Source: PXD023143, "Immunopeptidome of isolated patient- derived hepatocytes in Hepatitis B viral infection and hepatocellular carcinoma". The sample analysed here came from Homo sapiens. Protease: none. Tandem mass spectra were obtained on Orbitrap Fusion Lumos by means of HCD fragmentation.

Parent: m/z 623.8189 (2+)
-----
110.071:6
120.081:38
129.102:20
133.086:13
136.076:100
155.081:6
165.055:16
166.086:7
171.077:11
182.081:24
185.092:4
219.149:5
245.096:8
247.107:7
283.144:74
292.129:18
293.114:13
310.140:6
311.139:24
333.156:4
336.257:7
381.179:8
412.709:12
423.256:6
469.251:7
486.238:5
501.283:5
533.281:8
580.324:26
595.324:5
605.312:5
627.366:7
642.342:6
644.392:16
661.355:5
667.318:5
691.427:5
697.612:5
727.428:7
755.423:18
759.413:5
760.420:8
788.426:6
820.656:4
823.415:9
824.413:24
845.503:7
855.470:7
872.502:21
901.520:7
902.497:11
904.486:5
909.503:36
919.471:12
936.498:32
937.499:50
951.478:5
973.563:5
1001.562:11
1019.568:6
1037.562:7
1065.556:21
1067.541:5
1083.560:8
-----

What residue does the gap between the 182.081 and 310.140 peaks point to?
The two peaks differ by 128.059; this matches glutamine (Q), residue mass 128.059.

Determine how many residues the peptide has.
It has 9 residues.

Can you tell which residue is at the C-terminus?
Y, that is, tyrosine.

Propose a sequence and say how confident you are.
YFLRPM(+15.99)LQY, probability 0.99

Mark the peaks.
- 120.081: Imm-F
- 136.076: Imm-Y
- 182.081: y1
- 245.096: int PM(+15.99)
- 283.144: a2
- 292.129: y2-H2O
- 293.114: y2-NH3
- 310.140: y2
- 311.139: b2
- 412.709: b6 2+
- 469.251: b7 2+
- 486.238: int PM(+15.99)LQ
- 533.281: b8 2+
- 580.324: b4
- 667.318: y5
- 759.413: y6-CH4SO
- 823.415: y6
- 824.413: b6
- 872.502: y7-CH4SO
- 909.503: a7
- 936.498: y7
- 937.499: b7
- 1001.562: b8-CH4SO
- 1019.568: y8-CH4SO
- 1037.562: a8
- 1065.556: b8
- 1083.560: y8

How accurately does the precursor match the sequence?
theoretical_mz=623.8181; error=+1.3 ppm.

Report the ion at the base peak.
m/z 136.076 = Imm-Y; the immonium ion of tyrosine.

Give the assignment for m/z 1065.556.
m/z 1065.556 represents b8, namely the first 8 residues (YFLRPMLQ), charge 1+.

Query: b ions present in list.
b2, b4, b6, b7 and b8.